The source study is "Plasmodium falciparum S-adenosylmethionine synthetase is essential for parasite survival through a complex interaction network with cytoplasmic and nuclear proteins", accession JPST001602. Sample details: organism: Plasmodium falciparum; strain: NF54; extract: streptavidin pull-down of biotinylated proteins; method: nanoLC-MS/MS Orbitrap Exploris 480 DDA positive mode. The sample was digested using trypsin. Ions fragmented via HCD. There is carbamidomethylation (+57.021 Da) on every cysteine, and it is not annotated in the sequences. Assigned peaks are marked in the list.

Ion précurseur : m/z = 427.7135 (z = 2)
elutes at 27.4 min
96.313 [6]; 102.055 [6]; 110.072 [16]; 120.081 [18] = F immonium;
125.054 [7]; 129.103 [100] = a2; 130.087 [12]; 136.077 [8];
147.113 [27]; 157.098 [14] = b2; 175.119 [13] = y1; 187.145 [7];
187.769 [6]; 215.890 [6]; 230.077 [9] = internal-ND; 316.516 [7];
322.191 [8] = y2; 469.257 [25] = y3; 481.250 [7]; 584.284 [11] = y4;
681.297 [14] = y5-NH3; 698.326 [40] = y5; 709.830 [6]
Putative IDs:
  GVNDFFR, probability 99%
Formula: C39H55N11O11
Calculated monoisotopic mass: 853.4083 Da
Precursor mass error: +4.9 ppm
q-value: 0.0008
Measured neutral mass: 853.412 Da
Residues the ladder does not order: G1-V2